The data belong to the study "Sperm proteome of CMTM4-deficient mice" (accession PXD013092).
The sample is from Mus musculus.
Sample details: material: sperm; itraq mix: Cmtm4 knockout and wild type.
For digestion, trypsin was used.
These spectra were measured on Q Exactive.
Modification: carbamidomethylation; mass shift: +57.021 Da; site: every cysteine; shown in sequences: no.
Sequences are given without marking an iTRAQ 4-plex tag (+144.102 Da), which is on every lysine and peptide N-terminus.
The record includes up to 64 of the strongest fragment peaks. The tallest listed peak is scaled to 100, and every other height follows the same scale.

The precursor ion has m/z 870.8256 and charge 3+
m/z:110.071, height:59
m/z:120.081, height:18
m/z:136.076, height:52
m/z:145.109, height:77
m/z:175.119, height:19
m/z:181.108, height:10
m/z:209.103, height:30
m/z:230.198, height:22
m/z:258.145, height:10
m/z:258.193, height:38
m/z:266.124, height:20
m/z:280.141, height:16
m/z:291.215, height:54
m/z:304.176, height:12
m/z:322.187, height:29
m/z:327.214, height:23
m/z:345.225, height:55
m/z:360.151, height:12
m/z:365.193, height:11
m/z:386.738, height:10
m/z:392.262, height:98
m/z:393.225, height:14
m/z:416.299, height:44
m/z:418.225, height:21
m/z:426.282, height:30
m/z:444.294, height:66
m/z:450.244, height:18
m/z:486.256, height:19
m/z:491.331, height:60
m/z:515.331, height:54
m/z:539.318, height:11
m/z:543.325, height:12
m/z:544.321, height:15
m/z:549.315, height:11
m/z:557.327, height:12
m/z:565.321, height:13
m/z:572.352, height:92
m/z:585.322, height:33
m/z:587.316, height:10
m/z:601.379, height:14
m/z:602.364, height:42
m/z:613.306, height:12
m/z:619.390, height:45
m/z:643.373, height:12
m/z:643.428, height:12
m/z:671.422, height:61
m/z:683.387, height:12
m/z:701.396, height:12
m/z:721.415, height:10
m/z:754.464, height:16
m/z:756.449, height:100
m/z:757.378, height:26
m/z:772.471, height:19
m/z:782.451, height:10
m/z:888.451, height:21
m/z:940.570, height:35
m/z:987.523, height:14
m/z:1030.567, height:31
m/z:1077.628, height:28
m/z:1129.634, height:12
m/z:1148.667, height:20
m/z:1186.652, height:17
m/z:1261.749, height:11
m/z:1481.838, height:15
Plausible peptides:
  ISVAGVTSGNVGYLAHAIHQVTK	99%
Share of listed intensity explained: 82% | Cleavages seen: 19 of 22 | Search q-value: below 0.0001 | Protein: Aspartate aminotransferase, mitochondrial (Got2, P05202) | Residues: 408-430 | Taxon: Mus musculus | Neutral mass: 2609.455 Da | Order not shown by the fragments: S8-N10, A17-I18
Annotation: y5 756.449, y2 392.262, b5 572.352, intact tag 145.109, b3 444.294, b6 671.422, y3 491.331, H immonium 110.071, b2 345.225, b4 515.331, y1 291.215, Y immonium 136.076, y4 619.390, a3 416.299, y4-NH3 602.364, b1 258.193, y7 940.570, b10 1030.567, b3-H2O 426.282, int. AH 209.103, int. LAH 322.187, y8 1077.628, b2-H2O 327.214, a1 230.198, y9 1148.667, int. HQ 266.124, b7 772.471, int. AIHQ 450.244, b12 1186.652, b7-H2O 754.464, int. AHA 280.141, y12 1481.838, int. LAHA 393.225, y4-H2O 601.379, b11 1129.634, int. TSGN 360.151, a6 643.428, y8^2 539.318, y10 1261.749, int. HQV 365.193, int. SVA 258.145, int. AH-CO 181.108